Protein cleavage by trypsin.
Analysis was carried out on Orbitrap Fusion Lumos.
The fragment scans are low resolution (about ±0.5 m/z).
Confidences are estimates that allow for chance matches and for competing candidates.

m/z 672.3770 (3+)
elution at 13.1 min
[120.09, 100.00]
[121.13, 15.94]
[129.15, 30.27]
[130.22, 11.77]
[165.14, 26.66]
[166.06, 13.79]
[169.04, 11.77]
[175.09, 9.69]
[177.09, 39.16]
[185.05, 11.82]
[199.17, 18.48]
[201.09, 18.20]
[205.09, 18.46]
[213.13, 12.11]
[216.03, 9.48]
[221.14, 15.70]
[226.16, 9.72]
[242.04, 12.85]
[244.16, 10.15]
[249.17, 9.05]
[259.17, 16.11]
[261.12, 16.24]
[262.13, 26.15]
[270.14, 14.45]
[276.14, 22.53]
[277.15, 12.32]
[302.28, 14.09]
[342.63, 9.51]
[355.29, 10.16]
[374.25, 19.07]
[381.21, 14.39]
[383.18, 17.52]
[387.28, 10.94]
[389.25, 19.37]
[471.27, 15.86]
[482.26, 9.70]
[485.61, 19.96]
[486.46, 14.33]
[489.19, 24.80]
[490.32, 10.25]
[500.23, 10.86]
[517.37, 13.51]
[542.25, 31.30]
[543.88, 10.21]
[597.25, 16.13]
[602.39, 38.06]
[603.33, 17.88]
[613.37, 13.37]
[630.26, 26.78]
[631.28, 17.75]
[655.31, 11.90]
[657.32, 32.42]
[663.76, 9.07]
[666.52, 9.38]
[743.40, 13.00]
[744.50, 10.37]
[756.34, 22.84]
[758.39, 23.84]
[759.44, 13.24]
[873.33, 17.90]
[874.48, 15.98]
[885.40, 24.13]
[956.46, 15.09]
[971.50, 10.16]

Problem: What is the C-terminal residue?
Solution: It is lysine (K).

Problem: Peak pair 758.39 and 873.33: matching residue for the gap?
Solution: The residue matching the gap of 114.94 is aspartate (D), residue mass 115.03.

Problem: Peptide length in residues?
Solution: 18 residues long.

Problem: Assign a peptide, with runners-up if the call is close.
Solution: KFIQLLSQSPDGVLDLNK (prob. 99%)

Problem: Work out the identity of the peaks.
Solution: {"imm. F": 120.09, "y1-H2O": 129.15, "b4(2+) or b2-NH3": 259.17, "y2": 261.12, "b2": 276.14, "y3": 374.25, "b3": 389.25, "y4": 489.19, "y4 13C": 490.32, "b4-NH3": 500.23, "b4": 517.37, "y5": 602.39, "y5 13C": 603.33, "b5-NH3": 613.37, "parent-H2O(3+)": 666.52, "b6": 743.40, "y7": 758.39, "y7 13C": 759.44, "y8": 873.33}

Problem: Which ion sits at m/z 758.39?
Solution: m/z 758.39 is due to y7, that is, the last 7 residues (GVLDLNK), charge 1+.